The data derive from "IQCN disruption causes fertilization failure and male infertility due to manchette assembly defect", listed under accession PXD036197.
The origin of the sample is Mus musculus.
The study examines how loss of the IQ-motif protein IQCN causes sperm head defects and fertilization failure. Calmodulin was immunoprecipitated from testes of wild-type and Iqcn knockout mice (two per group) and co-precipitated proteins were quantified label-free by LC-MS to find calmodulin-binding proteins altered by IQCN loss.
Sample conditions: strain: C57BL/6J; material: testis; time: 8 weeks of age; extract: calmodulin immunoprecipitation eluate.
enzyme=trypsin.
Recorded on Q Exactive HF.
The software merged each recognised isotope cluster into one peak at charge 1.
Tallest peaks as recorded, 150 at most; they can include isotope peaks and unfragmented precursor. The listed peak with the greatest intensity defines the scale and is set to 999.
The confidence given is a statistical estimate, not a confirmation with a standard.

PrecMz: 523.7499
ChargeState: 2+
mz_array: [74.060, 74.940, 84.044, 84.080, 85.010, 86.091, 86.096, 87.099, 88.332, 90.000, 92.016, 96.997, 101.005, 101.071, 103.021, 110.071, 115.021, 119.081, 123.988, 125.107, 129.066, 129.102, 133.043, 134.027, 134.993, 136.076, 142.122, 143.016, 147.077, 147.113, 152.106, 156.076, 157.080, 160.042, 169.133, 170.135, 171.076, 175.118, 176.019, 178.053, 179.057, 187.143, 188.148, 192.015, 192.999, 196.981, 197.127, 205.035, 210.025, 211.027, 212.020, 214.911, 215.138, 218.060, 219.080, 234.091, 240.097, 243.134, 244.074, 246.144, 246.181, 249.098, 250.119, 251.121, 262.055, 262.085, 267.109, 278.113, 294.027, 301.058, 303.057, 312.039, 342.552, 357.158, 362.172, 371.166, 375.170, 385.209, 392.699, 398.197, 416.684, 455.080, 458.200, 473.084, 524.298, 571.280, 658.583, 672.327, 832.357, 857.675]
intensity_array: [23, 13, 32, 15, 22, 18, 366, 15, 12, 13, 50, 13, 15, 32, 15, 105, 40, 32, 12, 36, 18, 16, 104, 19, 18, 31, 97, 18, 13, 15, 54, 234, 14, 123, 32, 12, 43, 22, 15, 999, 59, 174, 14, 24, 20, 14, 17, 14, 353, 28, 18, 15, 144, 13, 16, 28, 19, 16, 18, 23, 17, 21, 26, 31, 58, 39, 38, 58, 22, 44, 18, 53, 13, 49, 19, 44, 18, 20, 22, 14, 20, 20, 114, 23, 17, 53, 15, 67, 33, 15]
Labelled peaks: 156.076 (y1+); 371.166 (y3+); 458.200 (y4+); 571.280 (y5+); 672.327 (y6+); 832.357 (y7+); 416.684 (y7++); 215.138 (b2+); 375.170 (b3+); 267.109 (y2-NH3+); 197.127 (b2-H2O+); 357.158 (b3-H2O+); 187.143 (a2+); 74.060 (Imm-T); 84.044 (Imm-Q-NH3); 86.096 (Imm-L/I); 101.071 (Imm-Q); 110.071 (Imm-H); 133.043 (Imm-C(cam)); 87.099 (Imm-L/I M+1); 157.080 (y1+ M+1); 188.148 (a2+ M+1)
Peptide matches:
- LTC[+57.0215]TLSSQH (99%)
Mods: carbamidomethylation on C3 | Monoisotopic mass: 1045.4862 Da | Precursor mass error: -1.0 ppm | Share of listed intensity explained: 36% | Backbone bonds with an ion: 6 of 8 | Source protein: Immunoglobulin lambda variable 3 (Iglv3, A0A0B4J1K5) | Position in protein: 39-47 | Specificity: one end was not made by the enzyme | Stretches of unproven order: L1-T2, S7-Q8